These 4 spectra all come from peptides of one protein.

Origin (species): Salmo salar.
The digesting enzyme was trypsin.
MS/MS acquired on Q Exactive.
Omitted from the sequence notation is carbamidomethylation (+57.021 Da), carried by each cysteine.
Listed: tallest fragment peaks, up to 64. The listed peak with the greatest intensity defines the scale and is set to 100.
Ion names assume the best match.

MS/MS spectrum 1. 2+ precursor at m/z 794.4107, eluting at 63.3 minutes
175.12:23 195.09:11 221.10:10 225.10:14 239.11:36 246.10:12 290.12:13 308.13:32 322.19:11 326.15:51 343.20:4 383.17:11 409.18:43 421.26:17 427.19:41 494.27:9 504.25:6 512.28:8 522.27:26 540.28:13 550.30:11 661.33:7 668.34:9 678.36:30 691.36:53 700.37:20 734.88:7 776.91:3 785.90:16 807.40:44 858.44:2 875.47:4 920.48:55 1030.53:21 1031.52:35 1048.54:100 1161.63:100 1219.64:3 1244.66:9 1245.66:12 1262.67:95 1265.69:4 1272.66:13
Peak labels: y9 = 1161.63; y8 = 1048.54; y10 = 1262.67; y7 = 920.48; y11-18^2 = 691.36; b3 = 326.15; y6 = 807.40; b4-18 = 409.18; b4 = 427.19; internal HT = 239.11; y8-17 = 1031.52; b3-18 = 308.13; y5 = 678.36; b5-18 = 522.27; y1 = 175.12; y8-18 = 1030.53; y11^2 = 700.37; y3 = 421.26; parent-17^2 = 785.90; internal SH = 225.10; b5 = 540.28; y10-18 iso1 = 1245.66; y4 = 550.30; y2 = 322.19; internal HT-18 = 221.10; b6 = 668.34; y10-18 = 1244.66; a5 = 512.28; y12-18^2 = 734.88; y5-17 = 661.33; internal TIQ = 343.20
Rank 1: TSHTIQLEQEVFR (very strong, 99%)

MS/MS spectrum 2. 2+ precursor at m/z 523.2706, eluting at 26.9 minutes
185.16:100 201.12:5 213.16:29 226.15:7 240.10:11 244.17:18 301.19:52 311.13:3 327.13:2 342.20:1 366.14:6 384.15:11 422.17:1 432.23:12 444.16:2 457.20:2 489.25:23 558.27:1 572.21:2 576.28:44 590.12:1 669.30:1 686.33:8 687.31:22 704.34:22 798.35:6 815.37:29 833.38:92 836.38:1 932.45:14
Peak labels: a2 = 185.16; y8 = 833.38; y3 = 301.19; y6 = 576.28; y8-18 = 815.37; b2 = 213.16; y5 = 489.25; y7-17 = 687.31; y7 = 704.34; y2 = 244.17; y9 = 932.45; y4 = 432.23; y7-18 = 686.33; y2-18 = 226.15; y6-18 = 558.27; b3 = 342.20
Rank 1: LVEQSGMGPK (very strong, 99%)

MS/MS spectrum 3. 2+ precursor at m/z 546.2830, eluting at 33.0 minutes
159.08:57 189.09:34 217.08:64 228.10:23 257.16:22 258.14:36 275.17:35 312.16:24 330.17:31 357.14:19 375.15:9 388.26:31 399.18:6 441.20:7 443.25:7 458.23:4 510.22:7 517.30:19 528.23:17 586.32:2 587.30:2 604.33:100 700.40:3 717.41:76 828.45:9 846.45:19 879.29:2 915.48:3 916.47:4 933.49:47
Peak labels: y5 = 604.33; y6 = 717.41; internal SE = 217.08; b2 = 159.08; y8 = 933.49; y2-17 = 258.14; y2 = 275.17; internal SE-28 = 189.09; y3 = 388.26; internal SEI = 330.17; internal SEI-18 = 312.16; b3-18 = 228.10; y2-18 = 257.16; y7 = 846.45; b4-18 = 357.14; y4 = 517.30; y7-18 = 828.45; b4 = 375.15; internal ISEI = 443.25; internal SEIQ = 458.23; y8-18 = 915.48; y5-17 = 587.30; y5-18 = 586.32
Rank 1: SASEISEIQK (very strong, 99%)

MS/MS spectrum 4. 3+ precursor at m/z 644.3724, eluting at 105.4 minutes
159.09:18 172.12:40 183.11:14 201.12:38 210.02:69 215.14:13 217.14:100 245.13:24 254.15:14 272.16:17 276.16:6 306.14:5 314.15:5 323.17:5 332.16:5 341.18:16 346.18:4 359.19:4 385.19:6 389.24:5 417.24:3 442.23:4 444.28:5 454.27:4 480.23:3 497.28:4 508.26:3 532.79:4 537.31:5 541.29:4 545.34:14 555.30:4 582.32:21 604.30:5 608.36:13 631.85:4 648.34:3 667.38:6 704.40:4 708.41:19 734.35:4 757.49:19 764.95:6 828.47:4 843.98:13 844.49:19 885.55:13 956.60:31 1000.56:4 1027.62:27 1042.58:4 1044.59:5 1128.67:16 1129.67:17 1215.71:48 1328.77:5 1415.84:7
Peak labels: a2 = 217.14; y11 = 1215.71; internal LS = 201.12; y8 = 956.60; y9 = 1027.62; b2 = 245.13; y6 = 757.49; y16^2 iso1 = 844.49; y13^2 = 708.41; y10 iso1 = 1129.67; internal LSA = 272.16; y10 = 1128.67; y4 = 545.34; internal LS-18 = 183.11; internal LSA-18 = 254.15; y7 = 885.55; y11^2 = 608.36; y16^2 = 843.98; y13 = 1415.84; y2 = 276.16; y14^2 = 764.95; b4-18 = 385.19; b3 = 332.16; y12 = 1328.77; y3 = 389.24; b3-18 = 314.15; b16^2 = 828.47; internal SALS = 359.19
Rank 1: MLSALSLSTAAQIVRLEK (very strong, 99%)

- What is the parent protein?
  Leucine-rich repeat-containing protein DDB_G0290503 isoform X1 (LOC106569441, A0ABM3CUI0).